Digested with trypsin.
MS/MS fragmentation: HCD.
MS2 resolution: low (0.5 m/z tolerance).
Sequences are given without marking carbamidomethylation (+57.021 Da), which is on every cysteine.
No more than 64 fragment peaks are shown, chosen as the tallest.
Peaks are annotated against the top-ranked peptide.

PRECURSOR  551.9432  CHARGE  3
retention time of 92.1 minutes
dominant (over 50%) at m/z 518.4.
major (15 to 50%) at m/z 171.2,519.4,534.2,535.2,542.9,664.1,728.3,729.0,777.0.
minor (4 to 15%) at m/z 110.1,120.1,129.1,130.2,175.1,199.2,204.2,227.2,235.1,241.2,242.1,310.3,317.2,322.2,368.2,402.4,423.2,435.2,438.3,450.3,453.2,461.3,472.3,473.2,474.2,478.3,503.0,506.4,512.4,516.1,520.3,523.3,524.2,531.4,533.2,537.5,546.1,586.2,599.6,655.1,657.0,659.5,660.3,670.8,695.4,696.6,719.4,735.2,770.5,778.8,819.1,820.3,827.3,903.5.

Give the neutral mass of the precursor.
From (m/z − 1.00728) × 3 we get 1652.808 Da.

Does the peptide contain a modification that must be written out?
No, nothing to report.

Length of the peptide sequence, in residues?
A total of 14 residues.

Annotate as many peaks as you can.
518.4 y13^3+
777.0 y13^2+
664.1 y11^2+
728.3 y12^2+
171.2 a2
199.2 b2
310.3 b3-18
735.2 y6
599.6 y10^2+
120.1 F immonium
719.4 y12-18^2+
461.3 y8^2+
322.2 y2
175.1 y1
435.2 y3
586.2 b5

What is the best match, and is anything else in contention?
TPEEEFSVGDKLFR, probability 99%

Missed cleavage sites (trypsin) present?
The sequence shows 1: after K11.

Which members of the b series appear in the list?
b2 and b5.

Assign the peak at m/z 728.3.
m/z 728.3 = y12^2+; the last 12 residues (EEEFSVGDKLFR), charge 2+.